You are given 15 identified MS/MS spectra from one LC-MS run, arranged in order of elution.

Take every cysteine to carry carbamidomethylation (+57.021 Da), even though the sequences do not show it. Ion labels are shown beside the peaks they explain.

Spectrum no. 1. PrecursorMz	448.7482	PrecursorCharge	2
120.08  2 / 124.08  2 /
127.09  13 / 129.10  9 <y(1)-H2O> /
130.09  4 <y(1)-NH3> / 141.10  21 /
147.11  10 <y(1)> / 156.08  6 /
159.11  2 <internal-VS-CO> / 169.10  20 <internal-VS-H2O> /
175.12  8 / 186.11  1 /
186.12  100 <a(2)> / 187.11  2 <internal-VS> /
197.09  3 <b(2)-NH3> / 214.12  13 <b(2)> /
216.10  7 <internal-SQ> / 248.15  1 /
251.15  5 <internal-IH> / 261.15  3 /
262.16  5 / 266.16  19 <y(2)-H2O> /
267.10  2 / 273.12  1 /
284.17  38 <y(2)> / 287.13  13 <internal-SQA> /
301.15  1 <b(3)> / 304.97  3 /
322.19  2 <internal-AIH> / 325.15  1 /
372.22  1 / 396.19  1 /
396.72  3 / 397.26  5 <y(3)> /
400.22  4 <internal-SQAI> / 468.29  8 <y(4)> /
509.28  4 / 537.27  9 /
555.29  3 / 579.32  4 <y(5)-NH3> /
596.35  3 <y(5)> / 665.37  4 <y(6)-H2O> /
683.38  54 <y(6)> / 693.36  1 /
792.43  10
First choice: NVSQAIHK
Confidence in the match: confident
Mods: none
Mass error: -6.4 ppm
Explained intensity: 76%
Bonds covered: 6 of 7
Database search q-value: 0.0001
Measured neutral mass: 895.482 Da

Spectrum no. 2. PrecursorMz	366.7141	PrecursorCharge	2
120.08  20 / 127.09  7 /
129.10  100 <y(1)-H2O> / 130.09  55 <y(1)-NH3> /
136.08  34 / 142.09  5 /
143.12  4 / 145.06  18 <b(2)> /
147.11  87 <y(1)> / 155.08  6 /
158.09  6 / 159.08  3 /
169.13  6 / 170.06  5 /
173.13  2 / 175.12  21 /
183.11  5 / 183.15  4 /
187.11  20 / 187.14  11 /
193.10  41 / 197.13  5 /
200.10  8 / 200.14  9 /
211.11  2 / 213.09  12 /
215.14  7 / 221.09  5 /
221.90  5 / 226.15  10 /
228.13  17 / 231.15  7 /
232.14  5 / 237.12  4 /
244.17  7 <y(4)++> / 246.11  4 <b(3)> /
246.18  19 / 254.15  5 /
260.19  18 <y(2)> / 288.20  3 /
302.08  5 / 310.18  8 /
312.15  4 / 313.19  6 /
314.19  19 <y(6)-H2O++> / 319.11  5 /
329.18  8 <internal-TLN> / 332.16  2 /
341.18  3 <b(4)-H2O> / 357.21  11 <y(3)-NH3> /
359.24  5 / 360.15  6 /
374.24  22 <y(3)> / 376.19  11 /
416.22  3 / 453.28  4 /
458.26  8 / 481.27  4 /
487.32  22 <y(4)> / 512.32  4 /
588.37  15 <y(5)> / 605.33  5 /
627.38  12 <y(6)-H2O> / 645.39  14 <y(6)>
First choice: SGTLNLK
Confidence in the match: confident
Mods: none
Mass error: -5.6 ppm
Explained intensity: 51%
Bonds covered: 6 of 6
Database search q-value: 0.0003
Protein match: RNA cytidine acetyltransferase (Nat10, Q8K224)
Measured neutral mass: 731.414 Da

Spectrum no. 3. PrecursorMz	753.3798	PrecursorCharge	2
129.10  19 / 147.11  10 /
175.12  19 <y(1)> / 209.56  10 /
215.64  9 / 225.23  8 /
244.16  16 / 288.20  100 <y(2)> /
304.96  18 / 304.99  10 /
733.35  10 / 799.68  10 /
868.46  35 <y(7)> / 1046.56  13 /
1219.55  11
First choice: KGWHEHVTQDLR
Confidence in the match: fairly confident
Mods: none
Mass error: -5.6 ppm
Explained intensity: 51%
Bonds covered: 3 of 11
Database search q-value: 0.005
Measured neutral mass: 1504.745 Da

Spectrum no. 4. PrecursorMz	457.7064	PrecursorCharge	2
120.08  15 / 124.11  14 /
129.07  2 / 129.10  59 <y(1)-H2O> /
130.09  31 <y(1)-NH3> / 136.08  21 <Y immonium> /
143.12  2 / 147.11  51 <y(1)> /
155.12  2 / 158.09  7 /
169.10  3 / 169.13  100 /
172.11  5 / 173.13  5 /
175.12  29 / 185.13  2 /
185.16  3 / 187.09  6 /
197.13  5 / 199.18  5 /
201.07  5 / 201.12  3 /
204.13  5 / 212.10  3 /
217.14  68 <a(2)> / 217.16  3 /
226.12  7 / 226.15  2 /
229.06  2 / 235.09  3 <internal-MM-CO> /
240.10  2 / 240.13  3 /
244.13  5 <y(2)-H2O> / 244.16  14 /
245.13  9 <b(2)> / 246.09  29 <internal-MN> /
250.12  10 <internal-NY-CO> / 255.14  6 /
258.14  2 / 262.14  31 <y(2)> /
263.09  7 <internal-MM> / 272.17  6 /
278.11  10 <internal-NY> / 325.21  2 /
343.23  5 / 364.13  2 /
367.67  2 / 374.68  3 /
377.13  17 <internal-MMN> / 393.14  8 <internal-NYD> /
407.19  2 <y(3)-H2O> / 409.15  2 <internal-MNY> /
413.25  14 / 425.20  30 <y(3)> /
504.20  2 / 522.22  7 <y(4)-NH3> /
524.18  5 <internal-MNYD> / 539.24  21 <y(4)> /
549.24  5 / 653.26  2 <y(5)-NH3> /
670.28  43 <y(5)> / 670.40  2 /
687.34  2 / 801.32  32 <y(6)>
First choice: IMMNYDK
Confidence in the match: confident
Mods: none
Mass error: -6.0 ppm
Explained intensity: 62%
Bonds covered: 6 of 6
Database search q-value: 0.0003
Measured neutral mass: 913.398 Da

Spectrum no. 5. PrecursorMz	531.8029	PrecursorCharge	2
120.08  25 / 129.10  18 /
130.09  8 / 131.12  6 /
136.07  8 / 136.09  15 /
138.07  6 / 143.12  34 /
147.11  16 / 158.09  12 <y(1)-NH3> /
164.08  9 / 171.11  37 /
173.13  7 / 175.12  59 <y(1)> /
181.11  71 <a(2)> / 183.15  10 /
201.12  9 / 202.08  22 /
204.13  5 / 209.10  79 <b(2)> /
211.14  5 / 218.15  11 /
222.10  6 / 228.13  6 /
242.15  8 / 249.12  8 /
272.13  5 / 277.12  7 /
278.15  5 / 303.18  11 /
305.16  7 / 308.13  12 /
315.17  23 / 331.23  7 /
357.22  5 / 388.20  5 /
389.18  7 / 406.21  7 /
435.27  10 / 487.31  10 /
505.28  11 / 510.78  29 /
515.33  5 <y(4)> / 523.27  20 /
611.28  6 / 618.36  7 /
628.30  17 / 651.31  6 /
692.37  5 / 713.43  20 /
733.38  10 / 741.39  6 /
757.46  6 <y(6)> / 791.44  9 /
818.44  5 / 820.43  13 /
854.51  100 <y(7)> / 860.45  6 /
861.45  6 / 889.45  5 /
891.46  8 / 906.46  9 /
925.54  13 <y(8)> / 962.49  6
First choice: HAPLEQLVR
Confidence in the match: confident
Mods: none
Mass error: -6.5 ppm
Explained intensity: 36%
Bonds covered: 5 of 8
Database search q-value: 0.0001
Protein match: Numb-like protein (Numbl, O08919)
Measured neutral mass: 1061.591 Da

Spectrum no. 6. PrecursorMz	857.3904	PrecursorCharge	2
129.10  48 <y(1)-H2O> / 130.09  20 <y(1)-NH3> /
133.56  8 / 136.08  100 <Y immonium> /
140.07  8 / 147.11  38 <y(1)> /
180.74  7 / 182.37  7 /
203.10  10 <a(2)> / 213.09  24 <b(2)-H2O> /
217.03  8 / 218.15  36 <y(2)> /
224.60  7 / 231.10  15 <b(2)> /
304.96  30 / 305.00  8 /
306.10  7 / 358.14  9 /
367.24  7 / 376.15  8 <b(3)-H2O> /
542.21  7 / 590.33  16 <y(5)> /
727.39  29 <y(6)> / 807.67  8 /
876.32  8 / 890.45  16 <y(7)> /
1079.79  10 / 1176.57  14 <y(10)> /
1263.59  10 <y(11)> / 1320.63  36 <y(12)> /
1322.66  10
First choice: ETYGSGTQYHMQLAK
Confidence in the match: confident
Mods: none
Mass error: -9.7 ppm
Explained intensity: 74%
Bonds covered: 9 of 14
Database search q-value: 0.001
Protein match: Vacuolar protein-sorting-associated protein 36 (Vps36, Q91XD6)
Measured neutral mass: 1712.766 Da

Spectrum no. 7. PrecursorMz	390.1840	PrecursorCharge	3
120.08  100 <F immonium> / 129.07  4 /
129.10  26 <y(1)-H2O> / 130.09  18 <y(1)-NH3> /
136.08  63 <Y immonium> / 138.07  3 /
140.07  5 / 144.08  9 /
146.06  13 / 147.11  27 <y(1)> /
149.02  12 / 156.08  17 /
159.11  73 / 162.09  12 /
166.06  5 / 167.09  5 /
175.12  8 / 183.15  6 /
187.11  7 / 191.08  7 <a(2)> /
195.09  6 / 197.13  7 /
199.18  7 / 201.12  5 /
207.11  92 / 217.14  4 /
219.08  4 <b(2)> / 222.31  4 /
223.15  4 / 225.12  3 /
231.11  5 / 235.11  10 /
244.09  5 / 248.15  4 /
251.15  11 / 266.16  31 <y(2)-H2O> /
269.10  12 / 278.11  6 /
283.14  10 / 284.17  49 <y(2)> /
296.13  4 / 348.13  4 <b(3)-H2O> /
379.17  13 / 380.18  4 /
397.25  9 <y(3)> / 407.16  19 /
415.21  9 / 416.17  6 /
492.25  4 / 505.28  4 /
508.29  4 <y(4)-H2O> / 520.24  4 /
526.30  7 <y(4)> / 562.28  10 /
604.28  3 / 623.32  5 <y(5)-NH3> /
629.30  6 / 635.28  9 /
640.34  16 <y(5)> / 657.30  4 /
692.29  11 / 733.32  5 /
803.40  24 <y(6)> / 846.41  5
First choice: MSFYNELHK
Confidence in the match: confident
Mods: none
Mass error: -6.9 ppm
Explained intensity: 45%
Bonds covered: 7 of 8
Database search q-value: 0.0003
Protein match: Nucleoporin NUP188 (Nup188, Q6ZQH8)
Measured neutral mass: 1167.530 Da

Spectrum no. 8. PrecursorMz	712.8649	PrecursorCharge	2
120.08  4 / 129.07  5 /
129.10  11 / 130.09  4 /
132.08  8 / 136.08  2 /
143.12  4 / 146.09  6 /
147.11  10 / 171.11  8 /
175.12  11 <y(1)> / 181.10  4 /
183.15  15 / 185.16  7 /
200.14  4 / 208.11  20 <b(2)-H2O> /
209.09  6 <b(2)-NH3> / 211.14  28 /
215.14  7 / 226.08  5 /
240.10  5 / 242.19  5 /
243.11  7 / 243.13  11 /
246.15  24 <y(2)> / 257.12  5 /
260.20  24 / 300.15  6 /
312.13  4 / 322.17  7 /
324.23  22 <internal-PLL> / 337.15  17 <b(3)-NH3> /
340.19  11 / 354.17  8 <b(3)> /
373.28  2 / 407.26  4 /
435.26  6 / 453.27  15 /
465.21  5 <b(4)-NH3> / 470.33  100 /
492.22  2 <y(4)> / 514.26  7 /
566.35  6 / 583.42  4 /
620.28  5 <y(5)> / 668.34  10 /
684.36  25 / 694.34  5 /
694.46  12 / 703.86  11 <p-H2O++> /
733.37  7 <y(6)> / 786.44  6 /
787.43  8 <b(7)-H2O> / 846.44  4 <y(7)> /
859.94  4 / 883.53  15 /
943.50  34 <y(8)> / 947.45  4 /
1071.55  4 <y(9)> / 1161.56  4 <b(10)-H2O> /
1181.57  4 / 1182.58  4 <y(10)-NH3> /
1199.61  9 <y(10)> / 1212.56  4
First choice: QPQQPLLQMDAR
Confidence in the match: confident
Mods: none
Mass error: -6.3 ppm
Explained intensity: 31%
Bonds covered: 9 of 11
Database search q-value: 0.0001
Protein match: AT-rich interactive domain-containing protein 3B (Arid3b, Q9Z1N7)
Measured neutral mass: 1423.715 Da

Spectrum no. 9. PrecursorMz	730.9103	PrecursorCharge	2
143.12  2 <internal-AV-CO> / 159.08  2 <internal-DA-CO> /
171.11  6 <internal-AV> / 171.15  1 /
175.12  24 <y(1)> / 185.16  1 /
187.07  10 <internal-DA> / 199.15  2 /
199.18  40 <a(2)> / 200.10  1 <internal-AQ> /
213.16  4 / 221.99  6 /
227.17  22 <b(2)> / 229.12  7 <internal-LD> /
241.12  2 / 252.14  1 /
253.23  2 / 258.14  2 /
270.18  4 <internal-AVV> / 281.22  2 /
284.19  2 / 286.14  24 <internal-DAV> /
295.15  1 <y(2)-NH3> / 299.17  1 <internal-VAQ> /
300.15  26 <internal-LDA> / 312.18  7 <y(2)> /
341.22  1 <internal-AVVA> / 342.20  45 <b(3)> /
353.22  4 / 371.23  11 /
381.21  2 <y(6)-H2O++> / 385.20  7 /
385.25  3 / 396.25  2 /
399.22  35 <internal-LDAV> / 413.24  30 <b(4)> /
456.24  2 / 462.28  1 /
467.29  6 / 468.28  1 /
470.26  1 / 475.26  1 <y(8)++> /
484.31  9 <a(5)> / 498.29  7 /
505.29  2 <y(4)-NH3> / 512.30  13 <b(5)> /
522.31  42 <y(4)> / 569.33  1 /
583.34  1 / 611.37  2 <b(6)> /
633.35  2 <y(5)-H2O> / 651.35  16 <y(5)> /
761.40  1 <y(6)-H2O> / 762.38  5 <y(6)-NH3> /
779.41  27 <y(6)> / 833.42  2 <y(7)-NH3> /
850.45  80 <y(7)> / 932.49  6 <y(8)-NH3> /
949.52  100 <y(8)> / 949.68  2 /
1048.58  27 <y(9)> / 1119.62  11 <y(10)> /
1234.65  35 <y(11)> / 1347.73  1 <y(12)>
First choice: ILDAVVAQEPLHR
Confidence in the match: confident
Mods: none
Mass error: -5.9 ppm
Explained intensity: 90%
Bonds covered: 11 of 12
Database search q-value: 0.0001
Protein match: 116 kDa U5 small nuclear ribonucleoprotein component (Eftud2, O08810)
Measured neutral mass: 1459.806 Da

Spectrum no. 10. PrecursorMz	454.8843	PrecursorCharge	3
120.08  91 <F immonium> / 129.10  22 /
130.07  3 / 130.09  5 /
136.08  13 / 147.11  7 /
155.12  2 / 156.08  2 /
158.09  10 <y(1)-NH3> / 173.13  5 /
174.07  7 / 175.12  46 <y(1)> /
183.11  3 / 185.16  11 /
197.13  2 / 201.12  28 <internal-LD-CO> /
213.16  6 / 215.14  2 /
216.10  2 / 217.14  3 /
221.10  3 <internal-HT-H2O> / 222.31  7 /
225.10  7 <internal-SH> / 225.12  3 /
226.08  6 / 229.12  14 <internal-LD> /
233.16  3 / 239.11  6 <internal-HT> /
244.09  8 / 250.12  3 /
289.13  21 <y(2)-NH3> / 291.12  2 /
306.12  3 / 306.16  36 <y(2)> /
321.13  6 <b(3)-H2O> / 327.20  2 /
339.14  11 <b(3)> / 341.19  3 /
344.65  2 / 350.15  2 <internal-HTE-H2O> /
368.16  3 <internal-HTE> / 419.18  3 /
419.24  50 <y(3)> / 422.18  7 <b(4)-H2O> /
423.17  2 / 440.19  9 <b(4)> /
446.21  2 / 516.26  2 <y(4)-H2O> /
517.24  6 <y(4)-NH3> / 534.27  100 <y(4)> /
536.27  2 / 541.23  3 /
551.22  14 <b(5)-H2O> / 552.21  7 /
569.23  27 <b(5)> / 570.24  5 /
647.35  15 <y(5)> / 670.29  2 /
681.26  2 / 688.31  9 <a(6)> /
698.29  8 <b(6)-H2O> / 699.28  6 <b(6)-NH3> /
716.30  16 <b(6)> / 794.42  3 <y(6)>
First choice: NSHTEFLDIMR
Confidence in the match: confident
Mods: none
Mass error: -6.4 ppm
Explained intensity: 77%
Bonds covered: 8 of 10
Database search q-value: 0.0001
Protein match: Deoxyribonuclease TATDN1 (Tatdn1, Q6P8M1)
Measured neutral mass: 1361.631 Da

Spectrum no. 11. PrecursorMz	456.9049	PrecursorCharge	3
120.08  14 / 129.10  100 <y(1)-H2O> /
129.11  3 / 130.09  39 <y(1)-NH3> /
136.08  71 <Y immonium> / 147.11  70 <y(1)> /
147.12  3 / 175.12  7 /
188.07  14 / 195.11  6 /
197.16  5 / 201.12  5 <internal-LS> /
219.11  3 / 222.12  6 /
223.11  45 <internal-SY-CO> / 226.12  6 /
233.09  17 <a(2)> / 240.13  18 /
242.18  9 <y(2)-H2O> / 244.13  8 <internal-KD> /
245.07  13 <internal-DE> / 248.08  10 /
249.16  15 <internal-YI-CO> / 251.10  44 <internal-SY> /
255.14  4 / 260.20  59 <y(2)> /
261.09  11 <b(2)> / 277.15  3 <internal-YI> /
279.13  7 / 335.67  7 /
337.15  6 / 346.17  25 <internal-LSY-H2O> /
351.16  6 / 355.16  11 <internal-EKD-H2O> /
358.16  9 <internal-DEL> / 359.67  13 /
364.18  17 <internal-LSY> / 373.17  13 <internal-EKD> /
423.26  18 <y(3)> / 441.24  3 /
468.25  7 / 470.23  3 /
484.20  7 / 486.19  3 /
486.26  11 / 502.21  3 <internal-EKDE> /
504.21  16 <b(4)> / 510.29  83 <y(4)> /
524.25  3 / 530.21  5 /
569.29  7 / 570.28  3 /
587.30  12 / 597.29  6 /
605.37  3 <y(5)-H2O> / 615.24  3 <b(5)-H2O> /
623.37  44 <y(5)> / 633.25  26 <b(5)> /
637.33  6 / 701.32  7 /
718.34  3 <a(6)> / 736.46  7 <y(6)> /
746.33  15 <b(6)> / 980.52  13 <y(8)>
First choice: MEKDELLSYIK
Confidence in the match: confident
Mods: none
Mass error: -5.7 ppm
Explained intensity: 79%
Bonds covered: 9 of 10
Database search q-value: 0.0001
Protein match: CCA tRNA nucleotidyltransferase 1, mitochondrial (Trnt1, Q8K1J6)
Measured neutral mass: 1367.693 Da

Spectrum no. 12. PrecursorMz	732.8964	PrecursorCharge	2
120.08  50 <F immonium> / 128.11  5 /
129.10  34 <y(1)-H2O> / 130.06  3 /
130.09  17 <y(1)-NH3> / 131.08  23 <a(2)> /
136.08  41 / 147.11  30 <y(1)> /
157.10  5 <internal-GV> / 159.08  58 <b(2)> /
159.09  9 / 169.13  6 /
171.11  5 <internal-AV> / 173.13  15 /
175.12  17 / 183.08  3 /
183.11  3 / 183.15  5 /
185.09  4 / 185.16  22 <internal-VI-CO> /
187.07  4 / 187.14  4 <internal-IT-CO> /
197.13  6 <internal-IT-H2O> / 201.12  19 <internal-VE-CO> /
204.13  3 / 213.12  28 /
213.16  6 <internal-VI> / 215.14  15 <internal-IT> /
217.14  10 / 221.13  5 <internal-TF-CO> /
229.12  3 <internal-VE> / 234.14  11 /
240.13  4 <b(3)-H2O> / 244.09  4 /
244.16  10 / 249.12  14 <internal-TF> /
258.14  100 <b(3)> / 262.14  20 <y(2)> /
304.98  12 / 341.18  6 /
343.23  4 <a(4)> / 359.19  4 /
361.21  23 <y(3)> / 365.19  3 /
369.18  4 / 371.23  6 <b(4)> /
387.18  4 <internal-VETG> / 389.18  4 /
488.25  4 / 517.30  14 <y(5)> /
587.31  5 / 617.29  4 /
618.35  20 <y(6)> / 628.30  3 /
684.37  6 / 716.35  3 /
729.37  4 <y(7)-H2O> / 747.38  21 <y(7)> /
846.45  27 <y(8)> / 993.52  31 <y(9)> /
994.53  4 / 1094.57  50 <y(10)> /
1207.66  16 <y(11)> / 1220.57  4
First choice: SAVITFVETGVVDK
Confidence in the match: confident
Mods: none
Mass error: -6.1 ppm
Explained intensity: 72%
Bonds covered: 11 of 13
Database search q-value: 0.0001
Protein match: N-myc-interactor (Nmi, O35309)
Measured neutral mass: 1463.778 Da

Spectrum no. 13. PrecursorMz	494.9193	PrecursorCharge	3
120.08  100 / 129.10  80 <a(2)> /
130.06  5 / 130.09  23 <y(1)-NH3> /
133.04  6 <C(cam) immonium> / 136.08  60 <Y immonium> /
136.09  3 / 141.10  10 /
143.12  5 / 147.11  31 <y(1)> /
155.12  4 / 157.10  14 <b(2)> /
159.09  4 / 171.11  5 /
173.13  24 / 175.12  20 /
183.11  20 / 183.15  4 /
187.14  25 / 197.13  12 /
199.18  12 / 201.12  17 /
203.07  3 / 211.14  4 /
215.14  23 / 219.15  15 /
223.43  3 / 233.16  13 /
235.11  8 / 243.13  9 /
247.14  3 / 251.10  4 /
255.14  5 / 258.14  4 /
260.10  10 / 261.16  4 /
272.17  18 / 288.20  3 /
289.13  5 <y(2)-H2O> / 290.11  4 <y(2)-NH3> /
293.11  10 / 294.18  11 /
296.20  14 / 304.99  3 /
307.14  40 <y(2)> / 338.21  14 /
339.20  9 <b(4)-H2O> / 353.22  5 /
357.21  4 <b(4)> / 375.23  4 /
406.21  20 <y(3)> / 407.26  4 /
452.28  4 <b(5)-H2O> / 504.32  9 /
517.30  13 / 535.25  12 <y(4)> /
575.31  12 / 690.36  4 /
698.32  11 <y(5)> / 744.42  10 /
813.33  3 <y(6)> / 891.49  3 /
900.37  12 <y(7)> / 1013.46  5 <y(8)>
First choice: GVVTLLSDYEVCK
Confidence in the match: confident
Mods: only the fixed ones
Mass error: -5.1 ppm
Explained intensity: 40%
Bonds covered: 10 of 12
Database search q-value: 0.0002
Measured neutral mass: 1481.736 Da

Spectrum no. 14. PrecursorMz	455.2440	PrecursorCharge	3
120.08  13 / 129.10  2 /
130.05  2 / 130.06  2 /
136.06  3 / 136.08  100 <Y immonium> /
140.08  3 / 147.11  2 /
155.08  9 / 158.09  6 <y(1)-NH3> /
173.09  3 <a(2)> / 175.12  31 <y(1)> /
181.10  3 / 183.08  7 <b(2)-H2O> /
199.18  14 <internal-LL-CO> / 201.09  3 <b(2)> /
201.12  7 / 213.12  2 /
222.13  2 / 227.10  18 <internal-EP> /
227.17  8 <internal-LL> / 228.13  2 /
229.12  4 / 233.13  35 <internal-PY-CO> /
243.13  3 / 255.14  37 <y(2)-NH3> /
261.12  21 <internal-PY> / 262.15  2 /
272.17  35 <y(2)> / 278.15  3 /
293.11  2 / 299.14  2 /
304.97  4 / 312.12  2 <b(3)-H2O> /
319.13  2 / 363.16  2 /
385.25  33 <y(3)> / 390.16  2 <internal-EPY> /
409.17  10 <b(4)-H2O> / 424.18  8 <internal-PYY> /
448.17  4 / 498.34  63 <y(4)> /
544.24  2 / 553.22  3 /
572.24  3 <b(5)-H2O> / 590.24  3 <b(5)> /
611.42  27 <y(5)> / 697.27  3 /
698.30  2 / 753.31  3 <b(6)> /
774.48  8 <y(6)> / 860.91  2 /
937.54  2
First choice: EAEPYYLLLPR
Confidence in the match: confident
Mods: none
Mass error: -6.0 ppm
Explained intensity: 84%
Bonds covered: 7 of 10
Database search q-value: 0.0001
Protein match: Autophagy protein 5 (Atg5, Q99J83)
Measured neutral mass: 1362.710 Da

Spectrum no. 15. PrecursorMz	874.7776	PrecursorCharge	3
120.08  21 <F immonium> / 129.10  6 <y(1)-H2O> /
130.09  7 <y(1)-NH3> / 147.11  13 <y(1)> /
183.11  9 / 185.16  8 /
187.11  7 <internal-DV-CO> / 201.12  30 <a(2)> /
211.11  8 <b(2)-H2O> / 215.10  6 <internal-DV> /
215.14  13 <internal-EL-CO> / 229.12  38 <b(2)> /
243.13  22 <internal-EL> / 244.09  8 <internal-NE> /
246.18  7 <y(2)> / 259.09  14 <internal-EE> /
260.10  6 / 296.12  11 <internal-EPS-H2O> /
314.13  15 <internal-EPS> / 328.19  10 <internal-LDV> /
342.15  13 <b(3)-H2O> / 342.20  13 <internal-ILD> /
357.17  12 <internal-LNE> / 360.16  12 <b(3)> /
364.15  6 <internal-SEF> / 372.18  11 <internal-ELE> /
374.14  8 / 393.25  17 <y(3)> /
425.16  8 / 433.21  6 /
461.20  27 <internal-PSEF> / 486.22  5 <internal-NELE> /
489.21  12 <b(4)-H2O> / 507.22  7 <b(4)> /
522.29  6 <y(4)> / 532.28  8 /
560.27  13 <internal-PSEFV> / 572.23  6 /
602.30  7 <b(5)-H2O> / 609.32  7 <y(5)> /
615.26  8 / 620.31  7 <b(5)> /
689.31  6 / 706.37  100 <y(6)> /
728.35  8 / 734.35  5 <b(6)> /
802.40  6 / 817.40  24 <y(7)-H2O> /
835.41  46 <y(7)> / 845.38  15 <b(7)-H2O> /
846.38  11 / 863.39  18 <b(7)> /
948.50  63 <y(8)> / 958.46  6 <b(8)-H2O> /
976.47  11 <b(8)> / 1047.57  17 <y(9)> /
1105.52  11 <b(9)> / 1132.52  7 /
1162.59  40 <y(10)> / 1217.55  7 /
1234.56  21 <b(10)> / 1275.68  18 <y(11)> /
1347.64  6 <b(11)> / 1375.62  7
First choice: EVMFLNELEEILDVIEPSEFVK
Confidence in the match: confident
Mods: none
Mass error: -2.9 ppm
Explained intensity: 87%
Bonds covered: 20 of 21
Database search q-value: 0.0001
Protein match: Serine/threonine-protein phosphatase 2A 56 kDa regulatory subunit gamma isoform (Ppp2r5c, Q60996)
Measured neutral mass: 2621.311 Da

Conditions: Source species: Mus musculus. Lysis in urea/thiourea/SDS buffer, DTT reduction, IAM alkylation, trypsin digestion; high-pH reversed-phase fractionation into five fractions; Ultimate 3000 nanoLC with Q Exactive HF data-dependent MS/MS. Experimental condition: material: male germ cells; fraction: fraction 2. Digested with trypsin. Mass spectrometer Q Exactive HF, fragmentation HCD.